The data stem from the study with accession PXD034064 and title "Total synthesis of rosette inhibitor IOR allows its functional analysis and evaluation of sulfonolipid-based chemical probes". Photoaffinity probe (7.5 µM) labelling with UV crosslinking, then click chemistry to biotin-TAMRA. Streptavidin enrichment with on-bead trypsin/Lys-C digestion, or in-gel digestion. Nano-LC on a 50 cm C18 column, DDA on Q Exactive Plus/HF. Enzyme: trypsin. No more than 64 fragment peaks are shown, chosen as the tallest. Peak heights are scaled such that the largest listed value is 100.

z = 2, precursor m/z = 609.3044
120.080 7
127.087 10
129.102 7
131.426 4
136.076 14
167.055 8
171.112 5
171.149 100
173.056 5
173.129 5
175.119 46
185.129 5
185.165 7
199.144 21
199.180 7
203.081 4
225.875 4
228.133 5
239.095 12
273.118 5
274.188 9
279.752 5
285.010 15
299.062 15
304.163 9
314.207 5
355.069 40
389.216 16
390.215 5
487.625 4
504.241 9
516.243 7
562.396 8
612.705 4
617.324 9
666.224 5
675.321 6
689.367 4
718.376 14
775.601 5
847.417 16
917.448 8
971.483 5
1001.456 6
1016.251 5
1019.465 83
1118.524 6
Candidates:
  VVGDETLDVDR 0.99
PTMs: none
Calculated monoisotopic mass: 1216.5935 Da
Intensity explained: 56%
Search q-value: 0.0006
Organism: Salpingoeca rosetta
Interpreted peaks:
a2: 171.149
int. GD: 173.056
y1: 175.119
b2: 199.144
y2-17: 273.118
y3: 389.216
y4: 504.241
y5: 617.324
y6: 718.376
y7: 847.417
y9-18: 1001.456
y9: 1019.465
y10: 1118.524